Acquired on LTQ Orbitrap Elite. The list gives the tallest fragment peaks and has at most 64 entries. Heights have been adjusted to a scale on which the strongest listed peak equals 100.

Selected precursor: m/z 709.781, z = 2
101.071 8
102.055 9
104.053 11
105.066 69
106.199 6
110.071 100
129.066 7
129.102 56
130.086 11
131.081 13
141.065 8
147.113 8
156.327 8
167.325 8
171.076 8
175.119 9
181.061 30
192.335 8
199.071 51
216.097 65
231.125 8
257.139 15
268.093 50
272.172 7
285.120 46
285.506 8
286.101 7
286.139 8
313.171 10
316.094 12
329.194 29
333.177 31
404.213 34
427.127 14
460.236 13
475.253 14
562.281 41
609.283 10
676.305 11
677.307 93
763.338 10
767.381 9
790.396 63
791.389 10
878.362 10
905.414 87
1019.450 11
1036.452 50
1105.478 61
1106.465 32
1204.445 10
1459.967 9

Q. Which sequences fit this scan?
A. {"SQS[Phospho]MDIDSAAGEK": 0.99}

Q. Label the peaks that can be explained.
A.
mz,ion
101.071,immonium Q
102.055,immonium E
104.053,immonium M
129.066,int AG
129.102,y1-H2O
130.086,y1-NH3
147.113,y1
199.071,b2-NH3
216.097,b2
285.120,b3-H3PO4
333.177,y3
404.213,y4
475.253,y5
562.281,y6
677.307,y7
790.396,y8
791.389,y8+i
905.414,y9
1019.450,y10-NH3
1036.452,y10
1105.478,y11-H3PO4
1106.465,y11-H3PO4+i

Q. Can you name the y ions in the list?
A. y1, y3, y4, y5, y6, y7, y8, y9 and y10.

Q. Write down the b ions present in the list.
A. b2.

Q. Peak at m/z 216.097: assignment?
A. For m/z 216.097, the assignment is b2: the first 2 residues (SQ), charge 1+.